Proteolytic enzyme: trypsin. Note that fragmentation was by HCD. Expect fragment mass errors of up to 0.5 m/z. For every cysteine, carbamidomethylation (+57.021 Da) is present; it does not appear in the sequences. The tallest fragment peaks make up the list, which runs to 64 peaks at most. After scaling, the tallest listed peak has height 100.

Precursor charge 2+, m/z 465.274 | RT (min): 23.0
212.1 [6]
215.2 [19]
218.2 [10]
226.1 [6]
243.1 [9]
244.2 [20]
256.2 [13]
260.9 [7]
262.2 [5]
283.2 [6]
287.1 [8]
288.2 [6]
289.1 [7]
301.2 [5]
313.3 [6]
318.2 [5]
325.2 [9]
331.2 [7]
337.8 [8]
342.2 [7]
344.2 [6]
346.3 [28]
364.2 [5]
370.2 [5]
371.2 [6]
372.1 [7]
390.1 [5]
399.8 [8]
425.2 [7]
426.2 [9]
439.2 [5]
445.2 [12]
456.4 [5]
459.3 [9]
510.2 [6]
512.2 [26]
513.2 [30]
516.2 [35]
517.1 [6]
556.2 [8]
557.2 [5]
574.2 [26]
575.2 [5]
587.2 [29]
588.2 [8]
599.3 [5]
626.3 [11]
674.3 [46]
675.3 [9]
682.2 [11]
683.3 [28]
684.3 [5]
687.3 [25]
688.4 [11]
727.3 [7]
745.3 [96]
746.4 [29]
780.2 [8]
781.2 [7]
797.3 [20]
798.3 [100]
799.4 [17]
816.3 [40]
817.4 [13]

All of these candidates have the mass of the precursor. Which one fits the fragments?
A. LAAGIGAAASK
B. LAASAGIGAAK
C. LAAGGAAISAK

Option B, LAASAGIGAAK.

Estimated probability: 99%
What each peak is:
ion	m/z
y2+	218.2
b3+	256.2
y3+	289.1
b4-H2O+	325.2
y8++	337.8
y4+	346.3
y5+	459.3
y6+	516.2
y6+ 13C	517.1
y7+	587.2
y7+ 13C	588.2
y8+	674.3
y8+ 13C	675.3
y9-H2O+	727.3
y9+	745.3
y9+ 13C	746.4
y10+	816.3
y10+ 13C	817.4